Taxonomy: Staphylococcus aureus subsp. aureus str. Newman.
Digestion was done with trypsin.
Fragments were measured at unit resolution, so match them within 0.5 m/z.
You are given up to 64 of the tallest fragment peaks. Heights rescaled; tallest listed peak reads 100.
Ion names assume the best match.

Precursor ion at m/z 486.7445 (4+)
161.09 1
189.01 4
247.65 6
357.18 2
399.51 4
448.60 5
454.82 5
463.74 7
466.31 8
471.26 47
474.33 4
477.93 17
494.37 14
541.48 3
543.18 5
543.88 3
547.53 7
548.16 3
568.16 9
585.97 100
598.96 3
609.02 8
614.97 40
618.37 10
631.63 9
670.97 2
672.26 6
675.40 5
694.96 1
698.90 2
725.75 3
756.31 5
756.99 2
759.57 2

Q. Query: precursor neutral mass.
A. Multiplying (m/z − 1.00728) by 4 gives a neutral mass of 1942.949 Da.

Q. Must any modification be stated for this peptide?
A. Yes, list a heavy SILAC label on K10, a heavy SILAC label on K11 and a heavy SILAC label on R16.

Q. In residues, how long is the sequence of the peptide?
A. It contains 16 residues.

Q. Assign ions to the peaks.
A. y4+ = 494.37, y4++ = 247.65, y9++ = 598.96, y11++ = 698.90, y12++ = 756.31, y14+++ = 585.97, y15+++ = 614.97, b2+ = 189.01, b5+ = 548.16, b12++ = 725.75

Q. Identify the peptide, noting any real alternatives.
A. TSDEDAEWEK(+8)K(+8)DPLVR(+10) (confidence 99%)

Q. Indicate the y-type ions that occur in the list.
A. y4, y9, y11, y12, y14 and y15.

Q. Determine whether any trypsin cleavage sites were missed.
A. Zero missed sites.

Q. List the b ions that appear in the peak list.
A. b2, b5 and b12.